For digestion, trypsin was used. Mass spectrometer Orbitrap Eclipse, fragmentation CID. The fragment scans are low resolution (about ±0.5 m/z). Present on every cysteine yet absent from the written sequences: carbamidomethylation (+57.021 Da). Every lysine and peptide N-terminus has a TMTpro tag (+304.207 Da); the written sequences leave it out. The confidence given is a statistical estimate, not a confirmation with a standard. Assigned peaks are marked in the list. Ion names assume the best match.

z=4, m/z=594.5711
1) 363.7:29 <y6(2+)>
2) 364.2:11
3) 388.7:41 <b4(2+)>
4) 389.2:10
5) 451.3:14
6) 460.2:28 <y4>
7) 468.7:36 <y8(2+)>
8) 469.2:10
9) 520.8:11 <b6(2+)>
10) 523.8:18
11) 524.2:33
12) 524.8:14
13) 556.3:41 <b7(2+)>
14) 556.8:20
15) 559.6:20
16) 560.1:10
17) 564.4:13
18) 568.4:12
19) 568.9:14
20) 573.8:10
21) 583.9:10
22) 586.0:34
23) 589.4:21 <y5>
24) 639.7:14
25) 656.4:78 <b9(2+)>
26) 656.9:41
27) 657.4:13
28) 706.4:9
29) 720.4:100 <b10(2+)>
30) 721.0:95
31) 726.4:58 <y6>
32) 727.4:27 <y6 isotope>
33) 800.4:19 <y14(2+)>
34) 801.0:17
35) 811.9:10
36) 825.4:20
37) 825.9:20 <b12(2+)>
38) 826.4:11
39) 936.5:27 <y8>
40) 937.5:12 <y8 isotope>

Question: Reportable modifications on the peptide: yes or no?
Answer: No, none.

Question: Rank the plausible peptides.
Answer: RVTDTYAAEQPIHELTAR
Confidence: near certain, 99%

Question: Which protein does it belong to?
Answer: OpcA, an allosteric effector of glucose-6-phosphate dehydrogenase, actinobacterial (KY5_1862, A0A291Q515), residues 147 to 164.

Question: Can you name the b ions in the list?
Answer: b4, b6, b7, b9, b10 and b12.

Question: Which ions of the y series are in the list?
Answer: y4, y5, y6, y8 and y14.